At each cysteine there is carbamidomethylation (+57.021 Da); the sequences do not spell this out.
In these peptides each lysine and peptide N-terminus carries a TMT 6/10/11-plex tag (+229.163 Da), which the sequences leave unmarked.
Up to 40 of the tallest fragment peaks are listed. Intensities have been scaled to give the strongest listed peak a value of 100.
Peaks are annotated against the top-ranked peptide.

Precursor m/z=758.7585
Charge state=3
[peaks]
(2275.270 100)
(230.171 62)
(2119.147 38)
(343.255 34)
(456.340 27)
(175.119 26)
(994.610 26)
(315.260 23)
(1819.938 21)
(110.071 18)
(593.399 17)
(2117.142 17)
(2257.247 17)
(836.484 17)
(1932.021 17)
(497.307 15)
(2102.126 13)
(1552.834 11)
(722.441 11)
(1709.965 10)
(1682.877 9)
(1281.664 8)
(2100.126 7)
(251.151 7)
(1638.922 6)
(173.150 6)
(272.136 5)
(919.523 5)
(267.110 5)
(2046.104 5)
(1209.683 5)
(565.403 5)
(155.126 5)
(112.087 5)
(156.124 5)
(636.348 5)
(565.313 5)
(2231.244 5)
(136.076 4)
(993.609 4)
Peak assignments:
y1 +R 175.12
y4 +LYN 565.31
y5 +A 636.35
y6 +K 993.61
y6++ 497.31
y8 +TD 1209.68
y11 +NTQ 1552.83
y14 +LHE 1932.02
b1 +I 343.26
b2 +L 456.34
b3 +H 593.40
b4 +E 722.44
b5 +N 836.48
b9 1281.66
b10 +K 1638.92
b11 +A 1709.97
y2-NH3 272.14
b6-H2O 919.52
a1 315.26
a3 565.40
int LH 251.15
int HE 267.11
Imm-H 110.07
Imm-R-NH3 112.09
Imm-Y 136.08
whole tag 230.17
Match: ILHENTQTDKALYNR [almost certain]
Mods: only the fixed ones; Molecular formula: C94[13C]8H166N26[15N]2O30; Monoisotopic mass: 2273.2534 Da; Cleavages seen: 10 of 14; Protein: Monofunctional C1-tetrahydrofolate synthase, mitochondrial (MTHFD1L, Q6UB35); Observed mass: 2273.254 Da; Stretches of unproven order: T6-Q7, T8-D9, L12-N14

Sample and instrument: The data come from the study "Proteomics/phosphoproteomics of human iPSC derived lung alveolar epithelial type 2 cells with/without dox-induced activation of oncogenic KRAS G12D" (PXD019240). The specimen is from Homo sapiens. Sample conditions: strain: iPSC line with NKX2-1 GFP and SFTPC tdTomato reporters; material: iPSC-derived alveolar epithelial type 2 cells; genotype: doxycycline-inducible KRAS G12D in AAVS1; extract: whole proteome; tmt mix: doxycycline vs vehicle. The sample was digested using trypsin. MS/MS acquired on Q Exactive HF-X. Where isotope peaks gave a fragment's charge, it was converted to its singly charged m/z.